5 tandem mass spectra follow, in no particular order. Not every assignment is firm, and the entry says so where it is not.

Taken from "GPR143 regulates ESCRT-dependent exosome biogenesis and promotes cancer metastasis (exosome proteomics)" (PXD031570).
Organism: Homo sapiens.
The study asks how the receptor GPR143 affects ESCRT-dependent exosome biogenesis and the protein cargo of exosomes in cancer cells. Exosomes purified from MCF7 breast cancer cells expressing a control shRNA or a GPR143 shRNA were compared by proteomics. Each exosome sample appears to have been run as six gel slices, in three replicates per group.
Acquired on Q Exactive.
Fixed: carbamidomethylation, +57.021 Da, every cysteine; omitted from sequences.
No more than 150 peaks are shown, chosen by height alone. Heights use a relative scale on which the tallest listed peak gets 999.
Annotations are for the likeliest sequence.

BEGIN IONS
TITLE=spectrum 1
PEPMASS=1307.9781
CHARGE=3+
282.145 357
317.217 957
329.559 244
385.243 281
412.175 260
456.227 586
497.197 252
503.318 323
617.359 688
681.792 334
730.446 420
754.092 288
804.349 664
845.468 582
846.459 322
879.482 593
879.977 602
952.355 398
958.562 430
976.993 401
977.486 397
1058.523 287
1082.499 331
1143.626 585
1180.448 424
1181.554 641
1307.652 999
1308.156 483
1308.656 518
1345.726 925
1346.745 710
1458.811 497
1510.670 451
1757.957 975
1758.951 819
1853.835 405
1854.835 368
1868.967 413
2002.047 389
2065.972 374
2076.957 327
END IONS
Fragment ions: none made
Ranked matches: unassigned
Neutral mass: 3920.912 Da

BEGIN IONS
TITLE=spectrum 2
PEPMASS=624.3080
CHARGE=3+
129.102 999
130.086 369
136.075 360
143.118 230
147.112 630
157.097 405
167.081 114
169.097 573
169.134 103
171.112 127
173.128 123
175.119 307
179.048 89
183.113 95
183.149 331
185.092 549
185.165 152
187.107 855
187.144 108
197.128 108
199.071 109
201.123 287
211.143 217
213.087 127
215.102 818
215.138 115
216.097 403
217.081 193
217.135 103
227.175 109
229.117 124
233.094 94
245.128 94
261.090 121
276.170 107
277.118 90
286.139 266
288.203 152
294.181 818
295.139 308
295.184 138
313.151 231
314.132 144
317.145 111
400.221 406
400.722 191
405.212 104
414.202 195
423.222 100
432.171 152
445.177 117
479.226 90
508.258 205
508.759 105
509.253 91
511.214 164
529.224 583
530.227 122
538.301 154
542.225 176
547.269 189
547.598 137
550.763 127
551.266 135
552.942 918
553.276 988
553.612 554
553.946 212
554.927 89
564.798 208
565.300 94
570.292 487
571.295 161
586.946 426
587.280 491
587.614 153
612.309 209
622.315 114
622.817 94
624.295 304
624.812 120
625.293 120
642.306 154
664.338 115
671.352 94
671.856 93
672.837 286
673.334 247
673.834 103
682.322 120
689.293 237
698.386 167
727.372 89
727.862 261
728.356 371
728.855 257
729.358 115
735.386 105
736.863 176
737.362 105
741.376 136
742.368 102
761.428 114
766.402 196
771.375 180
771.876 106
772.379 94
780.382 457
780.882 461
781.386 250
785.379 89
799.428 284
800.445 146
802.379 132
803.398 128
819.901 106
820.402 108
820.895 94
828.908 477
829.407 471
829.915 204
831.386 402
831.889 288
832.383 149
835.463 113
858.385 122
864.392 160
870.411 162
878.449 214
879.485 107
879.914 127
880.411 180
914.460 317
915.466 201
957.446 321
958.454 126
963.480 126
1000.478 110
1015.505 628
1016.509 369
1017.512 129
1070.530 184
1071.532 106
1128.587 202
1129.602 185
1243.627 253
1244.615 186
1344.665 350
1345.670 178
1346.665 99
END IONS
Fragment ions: none made
Ranked matches: no peptide assigned
Neutral mass: 1869.902 Da

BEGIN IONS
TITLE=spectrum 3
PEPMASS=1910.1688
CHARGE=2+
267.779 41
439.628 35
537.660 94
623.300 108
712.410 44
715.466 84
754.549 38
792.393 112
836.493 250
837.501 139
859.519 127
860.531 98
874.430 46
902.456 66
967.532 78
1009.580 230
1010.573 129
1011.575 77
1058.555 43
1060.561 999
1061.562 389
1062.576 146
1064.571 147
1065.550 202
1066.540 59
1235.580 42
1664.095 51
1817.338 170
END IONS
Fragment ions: none made
Ranked matches: unassigned
Neutral mass: 3818.323 Da

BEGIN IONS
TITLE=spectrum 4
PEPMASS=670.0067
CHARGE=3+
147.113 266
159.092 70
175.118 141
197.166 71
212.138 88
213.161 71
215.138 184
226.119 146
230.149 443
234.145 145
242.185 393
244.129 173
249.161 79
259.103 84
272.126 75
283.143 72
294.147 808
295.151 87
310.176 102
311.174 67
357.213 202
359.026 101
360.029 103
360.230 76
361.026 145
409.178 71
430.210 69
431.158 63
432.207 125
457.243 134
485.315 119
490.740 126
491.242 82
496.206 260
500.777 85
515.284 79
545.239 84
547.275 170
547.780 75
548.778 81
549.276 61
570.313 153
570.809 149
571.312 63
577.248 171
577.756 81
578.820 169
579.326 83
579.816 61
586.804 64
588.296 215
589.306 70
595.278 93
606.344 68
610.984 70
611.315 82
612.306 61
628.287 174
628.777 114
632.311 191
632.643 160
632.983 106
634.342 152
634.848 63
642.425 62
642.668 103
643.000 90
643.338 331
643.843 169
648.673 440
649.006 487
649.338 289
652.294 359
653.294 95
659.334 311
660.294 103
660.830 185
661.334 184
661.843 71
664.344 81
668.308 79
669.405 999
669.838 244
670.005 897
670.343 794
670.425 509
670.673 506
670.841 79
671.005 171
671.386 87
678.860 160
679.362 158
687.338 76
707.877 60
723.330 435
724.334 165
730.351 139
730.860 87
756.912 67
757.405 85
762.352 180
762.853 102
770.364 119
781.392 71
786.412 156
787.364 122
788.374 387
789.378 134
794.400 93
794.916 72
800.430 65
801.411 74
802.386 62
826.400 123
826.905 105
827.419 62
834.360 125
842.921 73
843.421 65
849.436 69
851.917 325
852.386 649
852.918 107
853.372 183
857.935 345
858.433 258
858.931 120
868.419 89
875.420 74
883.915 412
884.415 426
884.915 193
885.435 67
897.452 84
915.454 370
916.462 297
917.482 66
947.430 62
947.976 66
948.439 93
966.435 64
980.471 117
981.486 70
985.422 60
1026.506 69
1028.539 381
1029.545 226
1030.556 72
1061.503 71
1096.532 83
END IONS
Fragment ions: none made
Ranked matches: no reliable match
Neutral mass: 2006.998 Da

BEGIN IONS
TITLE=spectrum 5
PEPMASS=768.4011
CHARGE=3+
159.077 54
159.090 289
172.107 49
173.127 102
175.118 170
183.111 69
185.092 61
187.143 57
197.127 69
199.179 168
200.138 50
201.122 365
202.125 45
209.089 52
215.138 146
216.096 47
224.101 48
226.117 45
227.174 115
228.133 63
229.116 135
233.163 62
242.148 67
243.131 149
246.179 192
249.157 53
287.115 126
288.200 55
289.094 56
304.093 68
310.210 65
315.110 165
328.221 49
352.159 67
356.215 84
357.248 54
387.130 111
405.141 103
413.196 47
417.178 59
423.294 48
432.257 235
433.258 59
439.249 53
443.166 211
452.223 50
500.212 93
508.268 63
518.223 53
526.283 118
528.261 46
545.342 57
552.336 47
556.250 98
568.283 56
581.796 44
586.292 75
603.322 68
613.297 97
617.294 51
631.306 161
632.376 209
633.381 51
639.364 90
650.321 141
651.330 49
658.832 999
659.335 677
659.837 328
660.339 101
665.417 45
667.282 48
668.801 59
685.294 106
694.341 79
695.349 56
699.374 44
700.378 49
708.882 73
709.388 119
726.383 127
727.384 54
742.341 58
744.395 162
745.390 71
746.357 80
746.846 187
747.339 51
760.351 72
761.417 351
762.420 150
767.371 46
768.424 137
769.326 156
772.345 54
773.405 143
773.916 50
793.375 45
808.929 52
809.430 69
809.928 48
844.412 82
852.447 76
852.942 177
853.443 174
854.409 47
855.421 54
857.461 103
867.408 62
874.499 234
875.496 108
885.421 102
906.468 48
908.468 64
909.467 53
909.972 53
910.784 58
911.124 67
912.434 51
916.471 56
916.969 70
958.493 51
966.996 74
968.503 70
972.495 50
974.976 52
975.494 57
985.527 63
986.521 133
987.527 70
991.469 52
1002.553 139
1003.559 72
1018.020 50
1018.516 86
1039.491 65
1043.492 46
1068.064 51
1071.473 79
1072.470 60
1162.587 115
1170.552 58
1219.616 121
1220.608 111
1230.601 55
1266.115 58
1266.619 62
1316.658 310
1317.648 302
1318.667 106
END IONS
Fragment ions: none made
Ranked matches: no confident match
Neutral mass: 2302.181 Da